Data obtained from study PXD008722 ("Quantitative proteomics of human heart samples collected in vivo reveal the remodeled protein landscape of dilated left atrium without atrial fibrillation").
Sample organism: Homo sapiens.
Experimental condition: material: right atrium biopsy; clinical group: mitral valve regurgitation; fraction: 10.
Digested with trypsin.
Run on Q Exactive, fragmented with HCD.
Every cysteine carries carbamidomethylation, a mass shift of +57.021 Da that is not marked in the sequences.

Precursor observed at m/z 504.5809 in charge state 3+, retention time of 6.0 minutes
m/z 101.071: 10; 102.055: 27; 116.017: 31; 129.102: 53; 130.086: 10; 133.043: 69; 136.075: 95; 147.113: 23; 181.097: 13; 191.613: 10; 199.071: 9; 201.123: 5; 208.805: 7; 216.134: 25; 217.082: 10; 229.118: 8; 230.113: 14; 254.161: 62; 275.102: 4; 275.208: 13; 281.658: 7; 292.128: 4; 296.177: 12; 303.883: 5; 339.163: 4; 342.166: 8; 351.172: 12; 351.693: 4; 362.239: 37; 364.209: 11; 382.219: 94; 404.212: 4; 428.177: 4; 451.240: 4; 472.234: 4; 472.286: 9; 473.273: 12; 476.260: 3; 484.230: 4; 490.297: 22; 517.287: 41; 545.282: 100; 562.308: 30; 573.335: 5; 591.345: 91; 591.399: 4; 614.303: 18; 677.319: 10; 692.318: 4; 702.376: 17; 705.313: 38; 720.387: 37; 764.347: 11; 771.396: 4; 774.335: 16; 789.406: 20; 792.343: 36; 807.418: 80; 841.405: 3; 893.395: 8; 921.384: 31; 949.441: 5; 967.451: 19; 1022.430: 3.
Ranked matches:
#1 RPQYCSETQSKK, probability 99%
Modified residues: only the fixed ones
Chemical formula: C62H102N20O22S
Precursor mass error: +0.7 ppm
Intensity explained: 87%
Cleavages seen: 10 of 11
Measured neutral mass: 1510.721 Da
Ion assignments: {"147.113": "y1", "275.208": "y2", "362.239": "y3", "490.297": "y4", "591.345": "y5", "296.177": "y5²⁺", "720.387": "y6", "807.418": "y7", "404.212": "y7²⁺", "967.451": "y8", "484.230": "y8²⁺", "254.161": "b2", "382.219": "b3", "191.613": "b3²⁺", "545.282": "b4", "705.313": "b5", "792.343": "b6", "921.384": "b7", "1022.430": "b8", "129.102": "y1-H2O", "130.086": "y1-NH3", "472.286": "y4-H2O", "473.273": "y4-NH3", "573.335": "y5-H2O", "702.376": "y6-H2O", "351.693": "y6-H2O²⁺", "789.406": "y7-H2O", "949.441": "y8-H2O", "364.209": "b3-H2O", "774.335": "b6-H2O", "517.287": "a4", "677.319": "a5", "764.347": "a6", "893.395": "a7", "199.071": "internal SE-H2O", "216.134": "internal SK", "217.082": "internal SE", "230.113": "internal TQ", "292.128": "internal QY", "101.071": "Q immonium", "102.055": "E immonium", "133.043": "C(cam) immonium", "136.075": "Y immonium"}